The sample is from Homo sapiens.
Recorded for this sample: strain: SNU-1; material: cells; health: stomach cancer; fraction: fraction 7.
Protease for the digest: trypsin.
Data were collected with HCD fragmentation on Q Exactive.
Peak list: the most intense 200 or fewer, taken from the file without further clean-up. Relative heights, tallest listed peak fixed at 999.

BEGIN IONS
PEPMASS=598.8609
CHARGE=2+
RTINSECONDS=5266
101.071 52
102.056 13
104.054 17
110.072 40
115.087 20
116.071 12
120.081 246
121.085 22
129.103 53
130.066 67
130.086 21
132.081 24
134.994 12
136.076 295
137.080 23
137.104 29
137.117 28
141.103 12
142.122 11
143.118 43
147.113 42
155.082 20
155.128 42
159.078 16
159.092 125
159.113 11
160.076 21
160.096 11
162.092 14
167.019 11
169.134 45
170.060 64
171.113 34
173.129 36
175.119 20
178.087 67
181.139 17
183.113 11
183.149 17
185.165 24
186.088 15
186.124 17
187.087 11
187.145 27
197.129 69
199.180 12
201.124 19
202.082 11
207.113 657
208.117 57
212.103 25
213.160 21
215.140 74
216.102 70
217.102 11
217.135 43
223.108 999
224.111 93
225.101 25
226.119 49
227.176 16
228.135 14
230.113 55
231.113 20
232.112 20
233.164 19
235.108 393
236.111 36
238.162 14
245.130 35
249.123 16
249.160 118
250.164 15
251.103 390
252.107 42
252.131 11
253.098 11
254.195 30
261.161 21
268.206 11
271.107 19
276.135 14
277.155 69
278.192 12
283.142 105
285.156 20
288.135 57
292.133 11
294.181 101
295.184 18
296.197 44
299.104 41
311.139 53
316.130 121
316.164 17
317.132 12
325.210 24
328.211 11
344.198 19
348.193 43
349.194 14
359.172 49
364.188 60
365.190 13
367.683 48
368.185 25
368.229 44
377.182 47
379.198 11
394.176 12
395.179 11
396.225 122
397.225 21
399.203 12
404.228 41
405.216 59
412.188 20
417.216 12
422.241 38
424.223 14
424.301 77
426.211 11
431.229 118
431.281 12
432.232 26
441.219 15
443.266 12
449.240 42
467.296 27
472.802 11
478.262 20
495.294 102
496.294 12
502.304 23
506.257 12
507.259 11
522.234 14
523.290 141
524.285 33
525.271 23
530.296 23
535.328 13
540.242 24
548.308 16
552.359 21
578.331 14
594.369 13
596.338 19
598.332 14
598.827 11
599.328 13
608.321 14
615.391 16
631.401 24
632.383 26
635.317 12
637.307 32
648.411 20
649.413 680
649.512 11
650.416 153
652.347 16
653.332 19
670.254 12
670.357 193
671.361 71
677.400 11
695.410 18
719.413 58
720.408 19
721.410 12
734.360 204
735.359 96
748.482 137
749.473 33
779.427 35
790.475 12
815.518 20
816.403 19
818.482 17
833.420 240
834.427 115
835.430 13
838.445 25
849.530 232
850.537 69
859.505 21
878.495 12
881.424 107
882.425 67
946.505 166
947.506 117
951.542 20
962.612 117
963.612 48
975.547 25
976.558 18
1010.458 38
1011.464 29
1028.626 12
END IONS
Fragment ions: 155.128 = y1+, 254.195 = y2+, 424.301 = y4+, 552.359 = y5+, 649.413 = y6+, 325.210 = y6++, 748.482 = y7+, 849.530 = y8+, 962.612 = y9+, 235.108 = b2+, 348.193 = b3+, 449.240 = b4+, 548.308 = b5+, 137.117 = y1-H2O+, 535.328 = y5-NH3+, 632.383 = y6-NH3+, 472.802 = y9-H2O++, 431.229 = b4-H2O+, 530.296 = b5-H2O+, 207.113 = a2+, 283.142 = int PQG, 396.225 = int PQGL, 495.294 = int PQGLV, 101.071 = Imm-Q, 120.081 = Imm-F, 121.085 = Imm-F iso1, 208.117 = a2+ iso1, 236.111 = b2+ iso1, 349.194 = b3+ iso1, 397.225 = int PQGL iso1, 432.232 = b4-H2O+ iso1, 496.294 = int PQGLV iso1, 650.416 = y6+ iso1, 850.537 = y8+ iso1, 963.612 = y9+ iso1
Possible peptides:
- SFLTVPQGLVK(+8): very strong, 99%
Monoisotopic mass: 1195.7056 Da; Mass error: +1.4 ppm; Intensity explained: 34%; Bond coverage: 8 of 10; Protein match: Glomulin (GLMN, Q92990); Protein's organism: Homo sapiens